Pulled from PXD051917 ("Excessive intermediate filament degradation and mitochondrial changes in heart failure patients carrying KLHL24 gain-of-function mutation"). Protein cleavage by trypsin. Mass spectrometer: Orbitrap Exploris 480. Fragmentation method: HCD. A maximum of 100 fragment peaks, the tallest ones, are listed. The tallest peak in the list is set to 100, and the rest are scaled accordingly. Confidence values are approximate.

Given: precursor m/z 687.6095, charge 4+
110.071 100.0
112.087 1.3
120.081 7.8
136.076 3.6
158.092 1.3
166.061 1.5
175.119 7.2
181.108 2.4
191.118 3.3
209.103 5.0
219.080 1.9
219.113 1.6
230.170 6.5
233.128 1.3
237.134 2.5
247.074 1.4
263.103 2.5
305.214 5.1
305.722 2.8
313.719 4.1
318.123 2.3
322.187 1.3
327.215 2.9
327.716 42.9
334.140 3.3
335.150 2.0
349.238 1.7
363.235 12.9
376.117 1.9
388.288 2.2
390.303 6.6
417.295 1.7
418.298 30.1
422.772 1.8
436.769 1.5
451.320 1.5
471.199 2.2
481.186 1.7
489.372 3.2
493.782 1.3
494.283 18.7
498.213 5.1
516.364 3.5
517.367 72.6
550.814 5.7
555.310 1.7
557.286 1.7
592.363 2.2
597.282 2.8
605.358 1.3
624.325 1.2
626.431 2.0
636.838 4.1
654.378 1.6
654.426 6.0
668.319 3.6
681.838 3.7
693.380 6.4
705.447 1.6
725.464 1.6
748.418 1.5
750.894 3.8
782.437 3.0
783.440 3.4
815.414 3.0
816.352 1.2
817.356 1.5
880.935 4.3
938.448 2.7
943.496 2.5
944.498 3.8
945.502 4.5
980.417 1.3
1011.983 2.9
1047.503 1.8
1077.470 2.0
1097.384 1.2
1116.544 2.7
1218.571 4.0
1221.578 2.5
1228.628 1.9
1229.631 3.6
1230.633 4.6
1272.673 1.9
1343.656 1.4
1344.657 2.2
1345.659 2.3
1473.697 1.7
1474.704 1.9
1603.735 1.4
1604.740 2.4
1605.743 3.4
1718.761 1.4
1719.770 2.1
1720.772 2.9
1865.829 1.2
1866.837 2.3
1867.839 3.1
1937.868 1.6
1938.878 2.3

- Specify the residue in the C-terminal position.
  R = arginine.

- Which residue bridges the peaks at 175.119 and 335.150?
  Difference 160.031, in line with cysteine (C) with carbamidomethylation (residue mass 160.031).

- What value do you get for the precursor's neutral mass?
  By the relation M = (m/z − 1.00728) × 4, M is 2746.409 Da.

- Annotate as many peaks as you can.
  110.07  imm H
517.37  b2
327.72  b3²⁺
418.30  b1
494.28  b6²⁺
363.24  b4²⁺
120.08  imm F
175.12  y1
390.30  a1
693.38  y9²⁺
654.43  b3
550.81  y6²⁺
498.21  y3
305.21  tag ion
209.10  HA internal
1230.63  b8-H2O 13C
880.94  y12²⁺
636.84  y8²⁺
750.89  y10²⁺
681.84  b9²⁺
136.08  imm Y
1229.63  b8-H2O
668.32  y5
334.14  AFD internal
191.12  AF-CO internal
489.37  a2
815.41  y11²⁺
1011.98  y14²⁺
597.28  y4
938.45  y13²⁺
237.13  VH internal
263.10  FD internal
181.11  HA-CO internal
1345.66  b9-H2O 13C
318.12  y2-NH3
471.20  HAFD internal
1344.66  b9-H2O
335.15  y2
626.43  a3
376.12  DME internal
219.08  DM-CO internal
1272.67  y8
1047.50  y15²⁺
481.19  y3-NH3
219.11  AF internal
725.46  b4
436.77  b5²⁺
247.07  DM internal
112.09  imm R-NH3
158.09  y1-NH3
605.36  GDK[+304.2071] internal
624.33  b8²⁺

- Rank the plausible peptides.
  [+304.2071]-IVHAFDMEDLGDK[+304.2071]AVYC[+57.0215]R - confident

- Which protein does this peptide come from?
  CDGSH iron-sulfur domain-containing protein 1 (CISD1, Q9NZ45), residues 56 to 73.